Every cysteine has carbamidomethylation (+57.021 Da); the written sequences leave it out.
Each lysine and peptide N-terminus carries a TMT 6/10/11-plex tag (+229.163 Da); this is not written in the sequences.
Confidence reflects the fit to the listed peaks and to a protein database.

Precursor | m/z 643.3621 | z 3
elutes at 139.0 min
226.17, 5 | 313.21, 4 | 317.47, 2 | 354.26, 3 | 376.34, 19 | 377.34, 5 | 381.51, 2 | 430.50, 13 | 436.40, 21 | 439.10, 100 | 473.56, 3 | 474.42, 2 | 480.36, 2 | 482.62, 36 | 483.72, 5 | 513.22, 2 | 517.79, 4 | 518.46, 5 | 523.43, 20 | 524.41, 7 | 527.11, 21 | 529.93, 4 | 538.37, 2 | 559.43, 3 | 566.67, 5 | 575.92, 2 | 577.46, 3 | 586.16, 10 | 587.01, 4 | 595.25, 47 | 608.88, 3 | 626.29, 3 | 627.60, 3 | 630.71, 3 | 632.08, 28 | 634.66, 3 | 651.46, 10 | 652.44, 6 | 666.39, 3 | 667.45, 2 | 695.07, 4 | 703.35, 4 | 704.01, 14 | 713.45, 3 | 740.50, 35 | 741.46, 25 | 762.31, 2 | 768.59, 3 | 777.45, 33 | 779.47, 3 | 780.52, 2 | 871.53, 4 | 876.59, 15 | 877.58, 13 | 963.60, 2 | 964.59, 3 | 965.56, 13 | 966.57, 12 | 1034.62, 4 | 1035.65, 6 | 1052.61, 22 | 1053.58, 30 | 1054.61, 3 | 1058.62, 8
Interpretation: FYSLPQSPQQFK (99%)
Molecular formula: C86[13C]8H140N18[15N]2O23; Calculated monoisotopic mass: 1927.0609 Da; Precursor mass error: +1.8 ppm; Intensity explained: 53%; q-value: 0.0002; From protein: Aspartate--tRNA ligase, mitochondrial (DARS2, Q6PI48); Protein's organism: Homo sapiens
Annotated peaks:
376.34  y1+
523.43  y2+
651.46  y3+
779.47  y4+
876.59  y5+
439.10  y5++
963.60  y6+
482.62  y6++
595.25  y8++
740.50  b4+
965.56  b6+
1052.61  b7+
527.11  b7++
1034.62  b7-H2O+
517.79  b7-H2O++
524.41  y2+ isotope
652.44  y3+ isotope

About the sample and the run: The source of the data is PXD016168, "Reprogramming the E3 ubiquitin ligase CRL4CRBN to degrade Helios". This one is from Homo sapiens. Conditions of this sample: run type: fraction series; strain: Jurkat; material: cells; health: T-cell acute lymphoblastic leukemia cell line; time: 4 hours; tmt channels: vehicle (DMSO) x3, ALV1 1 µM, ALV2 1 µM; fraction: 9. The digesting enzyme was trypsin. Data were collected with CID fragmentation on Orbitrap Fusion Lumos. Fragments were measured at unit resolution, so match them within 0.5 m/z.